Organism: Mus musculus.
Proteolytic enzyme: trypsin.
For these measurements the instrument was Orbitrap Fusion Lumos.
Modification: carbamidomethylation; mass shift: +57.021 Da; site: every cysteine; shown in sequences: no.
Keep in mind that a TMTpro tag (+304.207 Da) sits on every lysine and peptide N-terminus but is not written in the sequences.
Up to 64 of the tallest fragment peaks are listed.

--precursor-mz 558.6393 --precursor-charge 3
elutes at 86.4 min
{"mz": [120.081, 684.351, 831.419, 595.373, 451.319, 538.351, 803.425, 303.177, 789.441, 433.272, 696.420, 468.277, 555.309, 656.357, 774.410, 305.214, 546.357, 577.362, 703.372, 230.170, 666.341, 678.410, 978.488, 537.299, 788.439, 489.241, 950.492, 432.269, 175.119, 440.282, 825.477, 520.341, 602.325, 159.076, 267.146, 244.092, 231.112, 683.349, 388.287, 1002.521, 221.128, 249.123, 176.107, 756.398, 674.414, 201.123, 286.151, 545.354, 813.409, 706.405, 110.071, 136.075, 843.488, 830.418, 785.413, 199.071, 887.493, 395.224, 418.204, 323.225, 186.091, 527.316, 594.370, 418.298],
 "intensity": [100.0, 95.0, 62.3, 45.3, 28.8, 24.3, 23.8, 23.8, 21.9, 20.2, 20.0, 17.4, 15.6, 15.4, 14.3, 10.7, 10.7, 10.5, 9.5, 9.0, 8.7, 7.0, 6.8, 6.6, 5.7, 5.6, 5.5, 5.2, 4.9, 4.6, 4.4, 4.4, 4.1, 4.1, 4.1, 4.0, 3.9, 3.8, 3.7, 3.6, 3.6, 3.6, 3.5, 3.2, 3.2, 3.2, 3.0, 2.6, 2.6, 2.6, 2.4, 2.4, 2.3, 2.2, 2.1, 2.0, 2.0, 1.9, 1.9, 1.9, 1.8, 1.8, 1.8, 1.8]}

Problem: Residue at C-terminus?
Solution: The residue is lysine (K).

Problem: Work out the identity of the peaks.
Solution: 120.081 (imm. F), 684.351 (b3), 831.419 (b4), 595.373 (y3), 451.319 (y1), 538.351 (y2), 803.425 (a4), 696.420 (y4), 468.277 (b1), 555.309 (b2), 656.357 (a3), 305.214 (cleaved tag), 577.362 (y3-18), 666.341 (b3-18), 678.410 (y4-18), 978.488 (b5), 537.299 (b2-18), 950.492 (a5), 440.282 (a1), 825.477 (y5-18), 520.341 (y2-18), 159.076 (TG internal), 231.112 (FT-18 internal), 221.128 (FT-28 internal), 249.123 (FT internal), 813.409 (b4-18), 136.075 (imm. Y), 843.488 (y5), 527.316 (a2)

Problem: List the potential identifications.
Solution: YSEFFTGSK, almost certain

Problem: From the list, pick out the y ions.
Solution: y1, y2, y3, y4 and y5.